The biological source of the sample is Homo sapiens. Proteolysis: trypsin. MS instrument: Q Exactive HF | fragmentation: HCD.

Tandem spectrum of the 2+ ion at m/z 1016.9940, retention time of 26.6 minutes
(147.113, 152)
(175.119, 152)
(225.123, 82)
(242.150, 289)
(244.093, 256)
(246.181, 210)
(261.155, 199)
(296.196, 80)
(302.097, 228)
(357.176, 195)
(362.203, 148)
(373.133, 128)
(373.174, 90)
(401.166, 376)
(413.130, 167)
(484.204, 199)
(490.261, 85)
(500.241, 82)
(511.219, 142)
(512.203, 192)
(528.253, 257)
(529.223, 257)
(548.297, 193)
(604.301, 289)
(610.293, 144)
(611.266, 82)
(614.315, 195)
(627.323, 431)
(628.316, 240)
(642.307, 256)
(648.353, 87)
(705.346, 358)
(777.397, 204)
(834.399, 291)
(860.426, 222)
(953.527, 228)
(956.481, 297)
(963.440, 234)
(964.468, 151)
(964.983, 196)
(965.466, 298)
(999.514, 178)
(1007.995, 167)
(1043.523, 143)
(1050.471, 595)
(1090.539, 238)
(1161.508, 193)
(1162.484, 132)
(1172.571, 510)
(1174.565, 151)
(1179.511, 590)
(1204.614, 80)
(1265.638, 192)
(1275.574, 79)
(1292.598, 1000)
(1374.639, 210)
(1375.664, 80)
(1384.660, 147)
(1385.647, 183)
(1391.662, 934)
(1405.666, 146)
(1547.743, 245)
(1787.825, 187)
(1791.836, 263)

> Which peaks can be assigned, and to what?
147.113: y1 | 225.123: b2-NH3 | 242.150: b2 | 244.093: internal QD | 261.155: y2 | 302.097: internal DEG | 357.176: b3 | 362.203: y3 | 373.133: internal QDE | 401.166: internal DEGV | 490.261: y4 | 604.301: y5 | 614.315: a6 | 642.307: b6 | 705.346: y6 | 834.399: y7 | 963.440: y8 | 1007.995: prec-H2O^2+ | 1050.471: y9 | 1161.508: y10-H2O | 1162.484: y10-NH3 | 1179.511: y10 | 1275.574: y11-NH3 | 1292.598: y11 | 1374.639: y12-NH3 | 1391.662: y12 | 1547.743: y14 | 1791.836: y16

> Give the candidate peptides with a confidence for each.
IQDEGVVLESEETNQTNK
P(correct): 0.99